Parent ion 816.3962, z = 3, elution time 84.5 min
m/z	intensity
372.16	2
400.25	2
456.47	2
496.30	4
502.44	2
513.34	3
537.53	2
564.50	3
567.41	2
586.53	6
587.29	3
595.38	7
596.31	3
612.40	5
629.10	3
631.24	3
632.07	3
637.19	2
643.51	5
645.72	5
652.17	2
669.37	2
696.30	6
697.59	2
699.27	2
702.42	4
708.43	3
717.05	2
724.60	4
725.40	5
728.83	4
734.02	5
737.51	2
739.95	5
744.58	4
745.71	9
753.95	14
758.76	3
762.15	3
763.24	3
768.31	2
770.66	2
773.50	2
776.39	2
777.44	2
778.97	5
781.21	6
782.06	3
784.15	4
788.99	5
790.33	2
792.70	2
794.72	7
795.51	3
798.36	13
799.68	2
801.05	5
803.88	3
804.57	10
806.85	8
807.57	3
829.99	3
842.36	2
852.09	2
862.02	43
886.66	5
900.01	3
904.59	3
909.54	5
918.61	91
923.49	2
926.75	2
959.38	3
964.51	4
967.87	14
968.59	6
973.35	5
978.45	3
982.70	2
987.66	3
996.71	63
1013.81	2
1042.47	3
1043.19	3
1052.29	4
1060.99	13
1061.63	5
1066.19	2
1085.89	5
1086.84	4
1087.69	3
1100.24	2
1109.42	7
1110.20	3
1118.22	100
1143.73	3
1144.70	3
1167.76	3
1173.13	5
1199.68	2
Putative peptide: LVNEGVISEDEM[Oxidation]HSFIEQVQK
Confidence: 99%
Molecular formula: C105H167N27O38S; Calculated monoisotopic mass: 2446.1686 Da; Mass error: -0.7 ppm; Share of listed intensity explained: 53%; Bond coverage: 8 of 20; Protein: 2-oxoglutarate dehydrogenase E1 component (odhA, A6QGW6); Position in protein: 489-509; Protein's organism: Staphylococcus aureus; Neutral mass: 2446.167 Da
Annotated peaks: 513.34: b5; 612.40: b6; 725.40: b7; 745.71: y19^3 or y12-17^2; 753.95: y12^2; 862.02: y14^2; 918.61: y15^2; 967.87: y16^2; 978.45: y8; 996.71: y17^2; 1060.99: y18^2; 1118.22: y19^2

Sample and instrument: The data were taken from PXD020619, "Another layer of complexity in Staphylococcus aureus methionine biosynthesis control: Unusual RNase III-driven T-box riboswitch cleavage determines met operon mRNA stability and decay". The biological source of the sample is Staphylococcus aureus subsp. aureus str. Newman. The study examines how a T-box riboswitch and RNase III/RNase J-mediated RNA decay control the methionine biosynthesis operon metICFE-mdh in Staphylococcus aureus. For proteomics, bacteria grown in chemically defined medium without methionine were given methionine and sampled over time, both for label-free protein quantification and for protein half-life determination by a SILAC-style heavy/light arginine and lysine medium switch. Experimental condition: strain: Newman; material: cells; medium: chemically defined medium without methionine; treatment: methionine addition after methionine deprivation; dose: 10 mM methionine; time: 60 min after methionine addition; method: Orbitrap Elite, label-free. Protease for the digest: trypsin. Fragmentation method: CID. The fragment scans are low resolution (about ±0.5 m/z).